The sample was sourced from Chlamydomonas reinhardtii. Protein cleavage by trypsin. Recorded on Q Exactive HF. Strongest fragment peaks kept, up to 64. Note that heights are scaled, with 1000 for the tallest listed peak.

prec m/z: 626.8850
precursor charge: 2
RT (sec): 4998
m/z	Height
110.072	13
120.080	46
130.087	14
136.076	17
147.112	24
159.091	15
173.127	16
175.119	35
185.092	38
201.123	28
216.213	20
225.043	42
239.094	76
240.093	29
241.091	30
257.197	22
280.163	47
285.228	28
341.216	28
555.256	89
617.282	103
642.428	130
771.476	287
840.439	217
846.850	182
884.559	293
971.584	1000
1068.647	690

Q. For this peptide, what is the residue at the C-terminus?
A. Arginine, i.e. R.

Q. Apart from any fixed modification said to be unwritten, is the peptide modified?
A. No modification to report.

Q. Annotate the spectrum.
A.
| m/z | ion |
|---|---|
| 175.119 | y1 |
| 642.428 | y5 |
| 771.476 | y6 |
| 884.559 | y7 |
| 971.584 | y8 |
| 1068.647 | y9 |
| 173.127 | int. SL-CO |
| 185.092 | int. PS |
| 201.123 | int. SL |

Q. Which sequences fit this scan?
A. AIPSLELLLQR (very high)

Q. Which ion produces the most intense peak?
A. m/z 971.584 is due to y8, that is, the last 8 residues (SLELLLQR), charge 1+.

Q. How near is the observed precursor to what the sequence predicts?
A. The m/z should be 626.8848 in theory, so the error is +0.3 ppm.

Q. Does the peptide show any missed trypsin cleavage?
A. No missed cleavages.

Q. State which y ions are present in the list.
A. y1, y5, y6, y7, y8 and y9.